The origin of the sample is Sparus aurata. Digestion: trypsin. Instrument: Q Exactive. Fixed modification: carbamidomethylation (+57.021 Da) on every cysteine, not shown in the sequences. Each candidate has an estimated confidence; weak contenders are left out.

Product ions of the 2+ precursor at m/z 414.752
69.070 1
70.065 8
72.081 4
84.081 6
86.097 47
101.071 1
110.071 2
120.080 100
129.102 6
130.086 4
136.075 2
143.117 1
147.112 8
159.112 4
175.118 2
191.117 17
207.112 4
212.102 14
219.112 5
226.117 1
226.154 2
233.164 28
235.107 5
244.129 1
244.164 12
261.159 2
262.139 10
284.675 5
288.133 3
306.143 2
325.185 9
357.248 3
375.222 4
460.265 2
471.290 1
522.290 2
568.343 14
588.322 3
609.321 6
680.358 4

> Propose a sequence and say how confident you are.
FIPNLPK (confidence 99%)

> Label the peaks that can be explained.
{"70.065": "Imm-P", "84.081": "Imm-K-NH3", "86.097": "Imm-L/I", "120.080": "Imm-F", "129.102": "y1-H2O", "130.086": "y1-NH3", "147.112": "y1", "212.102": "int. PN", "226.154": "y2-H2O", "233.164": "a2", "244.164": "y2", "261.159": "b2", "284.675": "y5^2", "325.185": "int. IPN", "357.248": "y3", "471.290": "y4", "568.343": "y5"}

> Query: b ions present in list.
b2.